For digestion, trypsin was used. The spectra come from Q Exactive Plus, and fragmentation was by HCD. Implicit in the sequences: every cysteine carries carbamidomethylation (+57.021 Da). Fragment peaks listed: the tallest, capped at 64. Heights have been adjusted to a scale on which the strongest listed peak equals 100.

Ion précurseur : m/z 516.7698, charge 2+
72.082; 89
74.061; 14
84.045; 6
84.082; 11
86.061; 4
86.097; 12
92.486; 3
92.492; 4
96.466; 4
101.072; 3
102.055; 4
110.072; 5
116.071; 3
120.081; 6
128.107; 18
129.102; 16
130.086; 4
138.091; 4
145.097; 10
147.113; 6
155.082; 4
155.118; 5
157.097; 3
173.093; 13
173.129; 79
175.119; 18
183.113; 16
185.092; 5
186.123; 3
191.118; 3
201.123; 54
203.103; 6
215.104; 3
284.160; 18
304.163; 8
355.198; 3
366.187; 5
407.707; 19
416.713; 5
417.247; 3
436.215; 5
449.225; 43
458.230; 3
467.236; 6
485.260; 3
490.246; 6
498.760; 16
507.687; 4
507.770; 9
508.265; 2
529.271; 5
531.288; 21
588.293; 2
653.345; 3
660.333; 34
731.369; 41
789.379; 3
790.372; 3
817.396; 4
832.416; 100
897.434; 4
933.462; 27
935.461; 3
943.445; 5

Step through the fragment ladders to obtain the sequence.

With a charge of 2+, the precursor at m/z 516.7698 amounts to 1031.525 Da as a neutral molecule.

The y series goes from the C-terminus, and its starting value is water plus a proton (19.018):
y1 175.119: +156.101 = R
y2 304.163: +129.044 = E
y3 417.247: +113.084 = L/I
y4 531.288: +114.041 = N
y5 660.333: +129.045 = E
y6 731.369: +71.036 = A
y7 832.416: +101.047 = T
y8 933.462: +101.046 = T
From the last y ion to the intact peptide (MH+): 99.07 = V

Sequence matched: VTTAENIER (theoretical mass 1031.525 Da). The ladders do not distinguish L from I.

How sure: confident, 99%
Labelled peaks:
175.119	y(1)
304.163	y(2)
417.247	y(3)
531.288	y(4)
660.333	y(5)
731.369	y(6)
366.187	y(6)++
832.416	y(7)
416.713	y(7)++
933.462	y(8)
467.236	y(8)++
201.123	b(2)
407.707	y(7)-H2O++
458.230	y(8)-H2O++
183.113	b(2)-H2O
284.160	b(3)-H2O
355.198	b(4)-H2O
173.129	a(2)
507.770	parent-H2O++
145.097	int TA-CO
155.082	int TA-H2O
173.093	int TA
185.092	int TT-H2O
203.103	int TT
72.082	imm. V
74.061	imm. T
84.045	imm. E-H2O
86.097	imm. L/I
102.055	imm. E